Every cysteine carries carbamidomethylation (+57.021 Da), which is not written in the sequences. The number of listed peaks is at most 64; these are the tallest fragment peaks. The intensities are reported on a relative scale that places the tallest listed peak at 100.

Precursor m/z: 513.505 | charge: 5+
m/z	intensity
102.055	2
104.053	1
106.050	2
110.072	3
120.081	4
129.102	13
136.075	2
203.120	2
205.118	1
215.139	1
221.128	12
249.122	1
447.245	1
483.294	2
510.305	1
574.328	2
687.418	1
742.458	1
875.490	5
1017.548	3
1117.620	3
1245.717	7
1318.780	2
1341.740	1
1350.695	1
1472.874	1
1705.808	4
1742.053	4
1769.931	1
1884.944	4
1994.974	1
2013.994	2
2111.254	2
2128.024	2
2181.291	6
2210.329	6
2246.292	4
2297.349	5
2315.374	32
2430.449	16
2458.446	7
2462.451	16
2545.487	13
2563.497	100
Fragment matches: 102.055 is E immonium, 106.050 is y1, 120.081 is F immonium, 205.118 is y2, 215.139 is y4-NH3++, 221.128 is a2, 249.122 is b2, 447.245 is b8++, 875.490 is y8, 1117.620 is y10, 1245.717 is y11, 1318.780 is b12, 1472.874 is y13, 1742.053 is y16, 2210.329 is y20-H2O, 2246.292 is b20, 2297.349 is y21-H2O, 2315.374 is y21, 2430.449 is a22, 2458.446 is b22, 2462.451 is y22, 2563.497 is precursor
Sequence: TFSRTTKAVVVKKIETRDGKLVS
Confidence in the match: very high
Lower-ranked matches: none in contention
Formula: C113H199N33O34 | Calculated mass: 2562.4857 Da | Explained intensity: 77% | Bond coverage: 11 of 22 | Precursor neutral mass: 2562.489 Da

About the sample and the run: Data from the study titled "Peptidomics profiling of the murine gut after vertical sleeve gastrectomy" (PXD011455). Taxonomy: Mus musculus. The sample: extract: 80% acetonitrile supernatant, HLB solid phase extraction, reduced and alkylated peptides. Measurement was carried out with no protease digestion. Spectra from Q Exactive.